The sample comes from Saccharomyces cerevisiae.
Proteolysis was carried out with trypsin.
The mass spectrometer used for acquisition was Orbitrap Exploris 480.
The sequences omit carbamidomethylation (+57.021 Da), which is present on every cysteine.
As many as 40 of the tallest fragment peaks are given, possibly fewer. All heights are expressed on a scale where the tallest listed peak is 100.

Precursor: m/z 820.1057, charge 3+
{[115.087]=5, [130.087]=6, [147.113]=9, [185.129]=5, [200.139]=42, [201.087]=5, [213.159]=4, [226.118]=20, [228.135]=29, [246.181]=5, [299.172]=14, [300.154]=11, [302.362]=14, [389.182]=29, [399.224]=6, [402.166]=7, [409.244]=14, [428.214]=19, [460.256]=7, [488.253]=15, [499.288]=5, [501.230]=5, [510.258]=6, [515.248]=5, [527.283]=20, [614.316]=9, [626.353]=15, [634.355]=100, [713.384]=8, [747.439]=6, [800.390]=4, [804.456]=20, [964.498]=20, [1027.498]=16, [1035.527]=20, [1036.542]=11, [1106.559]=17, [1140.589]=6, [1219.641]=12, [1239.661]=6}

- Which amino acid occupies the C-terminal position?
  The residue is lysine (K).

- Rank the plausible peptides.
  NIAEVVSQADIVIAACGIPQYVK
Probability: 99%

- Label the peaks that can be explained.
  634.355 y5
200.139 a2
228.135 b2
389.182 internal PQY
804.456 y7
1035.527 y9
527.283 b5
226.118 internal PQ
964.498 y8
428.214 b4
1106.559 y10
1027.498 b10
626.353 b6
488.253 internal PQYV
299.172 b3
409.244 y3
1219.641 y11
300.154 internal AEV
147.113 y1
713.384 b7
1239.661 b12
747.439 y6
510.258 b5-NH3
1140.589 b11
399.224 internal AEVV
130.087 y1-NH3
499.288 a5
185.129 internal IA
201.087 internal AE
246.181 y2
213.159 internal IV

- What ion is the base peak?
  m/z 634.355: y5, the last 5 residues (PQYVK), charge 1+.

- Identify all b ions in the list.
  b2, b3, b4, b5, b6, b7, b10, b11 and b12.

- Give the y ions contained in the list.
  y1, y2, y3, y5, y6, y7, y8, y9, y10 and y11.

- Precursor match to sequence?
  A theoretical m/z of 820.1052 puts the error at +0.6 ppm.